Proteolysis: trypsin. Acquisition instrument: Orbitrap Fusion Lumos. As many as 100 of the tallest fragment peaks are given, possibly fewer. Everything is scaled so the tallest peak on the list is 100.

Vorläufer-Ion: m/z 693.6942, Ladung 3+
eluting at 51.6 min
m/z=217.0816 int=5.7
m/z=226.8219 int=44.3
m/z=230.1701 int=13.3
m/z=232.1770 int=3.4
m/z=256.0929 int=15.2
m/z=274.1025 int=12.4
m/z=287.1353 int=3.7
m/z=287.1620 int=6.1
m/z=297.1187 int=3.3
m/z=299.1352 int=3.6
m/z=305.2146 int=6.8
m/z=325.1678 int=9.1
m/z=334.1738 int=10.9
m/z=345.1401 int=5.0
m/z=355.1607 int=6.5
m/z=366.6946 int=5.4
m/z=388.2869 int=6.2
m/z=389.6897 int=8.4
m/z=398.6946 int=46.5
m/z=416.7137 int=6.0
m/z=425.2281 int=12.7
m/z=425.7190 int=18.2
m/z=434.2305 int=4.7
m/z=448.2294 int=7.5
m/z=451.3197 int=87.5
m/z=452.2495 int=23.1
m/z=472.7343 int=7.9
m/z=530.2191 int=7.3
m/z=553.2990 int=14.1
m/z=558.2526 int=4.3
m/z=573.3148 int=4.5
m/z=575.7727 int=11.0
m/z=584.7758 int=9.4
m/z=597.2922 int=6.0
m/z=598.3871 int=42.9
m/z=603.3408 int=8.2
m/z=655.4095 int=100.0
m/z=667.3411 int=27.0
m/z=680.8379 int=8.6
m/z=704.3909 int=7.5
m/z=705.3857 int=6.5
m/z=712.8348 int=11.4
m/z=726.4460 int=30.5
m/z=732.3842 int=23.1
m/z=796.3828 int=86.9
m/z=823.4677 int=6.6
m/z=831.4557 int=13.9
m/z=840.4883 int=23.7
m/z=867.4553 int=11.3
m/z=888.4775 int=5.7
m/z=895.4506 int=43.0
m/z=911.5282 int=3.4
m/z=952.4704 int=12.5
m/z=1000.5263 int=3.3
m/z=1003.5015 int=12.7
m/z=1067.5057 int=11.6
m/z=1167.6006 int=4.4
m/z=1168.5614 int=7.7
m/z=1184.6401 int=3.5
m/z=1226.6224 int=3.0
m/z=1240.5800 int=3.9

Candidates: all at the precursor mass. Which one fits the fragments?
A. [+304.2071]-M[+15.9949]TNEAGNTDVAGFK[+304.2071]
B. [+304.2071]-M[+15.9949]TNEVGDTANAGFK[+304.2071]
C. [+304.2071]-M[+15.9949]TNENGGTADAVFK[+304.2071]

B, peptide [+304.2071]-M[+15.9949]TNEVGDTANAGFK[+304.2071]. Count the b and y ions that match: 8 for A, 13 for B and 6 for C.

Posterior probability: 99%
Assignments: 217.0816 is DT internal, 256.0929 is GDT-H2O internal, 274.1025 is GDT internal, 287.1353 is TAN internal, 305.2146 is intact tag, 345.1401 is TNE internal, 451.3197 is y1, 452.2495 is b1, 553.2990 is b2, 598.3871 is y2, 603.3408 is b3-CH4SO, 655.4095 is y3, 667.3411 is b3, 726.4460 is y4, 732.3842 is b4-CH4SO, 796.3828 is b4, 823.4677 is y5-NH3, 831.4557 is b5-CH4SO, 840.4883 is y5, 867.4553 is a5, 888.4775 is b6-CH4SO, 895.4506 is b5, 911.5282 is y6, 952.4704 is b6, 1003.5015 is b7-CH4SO, 1067.5057 is b7, 1167.6006 is y9-NH3